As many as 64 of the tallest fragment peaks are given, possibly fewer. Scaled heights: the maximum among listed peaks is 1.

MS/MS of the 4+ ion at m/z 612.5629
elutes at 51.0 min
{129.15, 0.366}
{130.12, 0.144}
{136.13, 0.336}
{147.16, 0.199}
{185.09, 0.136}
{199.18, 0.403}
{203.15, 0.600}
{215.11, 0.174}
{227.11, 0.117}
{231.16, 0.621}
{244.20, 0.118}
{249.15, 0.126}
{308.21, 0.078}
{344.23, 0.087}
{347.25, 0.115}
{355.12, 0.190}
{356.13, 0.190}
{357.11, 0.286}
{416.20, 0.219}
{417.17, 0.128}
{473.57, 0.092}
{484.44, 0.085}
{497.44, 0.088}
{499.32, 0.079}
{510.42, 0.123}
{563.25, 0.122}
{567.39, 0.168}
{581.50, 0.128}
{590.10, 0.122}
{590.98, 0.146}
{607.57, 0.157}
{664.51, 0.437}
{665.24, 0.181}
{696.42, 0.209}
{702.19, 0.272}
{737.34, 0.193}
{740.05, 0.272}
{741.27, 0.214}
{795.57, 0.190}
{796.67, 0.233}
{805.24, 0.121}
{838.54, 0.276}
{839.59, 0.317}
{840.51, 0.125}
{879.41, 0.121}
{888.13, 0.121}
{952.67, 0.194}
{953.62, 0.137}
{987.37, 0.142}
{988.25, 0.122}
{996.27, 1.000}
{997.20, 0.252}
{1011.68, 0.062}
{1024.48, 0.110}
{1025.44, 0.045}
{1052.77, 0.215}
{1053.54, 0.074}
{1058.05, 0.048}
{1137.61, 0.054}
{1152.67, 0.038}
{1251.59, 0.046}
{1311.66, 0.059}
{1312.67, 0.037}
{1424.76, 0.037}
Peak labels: 147.16 y1 +K, 347.25 y3 +TV, 510.42 y4 +Y, 839.59 y7 +SIE, 484.44 y8++ +K, 1311.66 y11 +DND, 1424.76 y12 +L, 838.54 y14++ +NH, 888.13 y15++ +V, 952.67 y16++ +E, 996.27 y17++ +S, 664.51 y17+++, 1052.77 y18++ +I, 702.19 y18+++, 740.05 y19+++ +I, 231.16 b2 +TE, 344.23 b3 +I, 1251.59 b11, 805.24 b14++ +NDK, 129.15 y1-H2O, 590.10 y10-H2O++, 203.15 a2, 136.13 imm Y, 840.51 y7 M+1, 1312.67 y11 M+1
What it could be:
  TEIISEVNHLDNDKSIEYTVK (prob. 0.99)
Mods: none; Calculated mass: 2446.2227 Da; Error: -0.1 ppm; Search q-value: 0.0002; Protein: Shugoshin 2 (SGO2, Q562F6); Protein positions: 720-740; Observed mass: 2446.222 Da

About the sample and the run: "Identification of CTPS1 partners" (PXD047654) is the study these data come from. Sample organism: Homo sapiens. Experimental condition: strain: HEK293T; material: cells; extract: GFP-Trap immunoprecipitate, on-bead tryptic digest. For digestion, trypsin was used. Mass spectrometer: Orbitrap Fusion. Fragmentation method: HCD. Fragment m/z values are accurate only to about 0.5.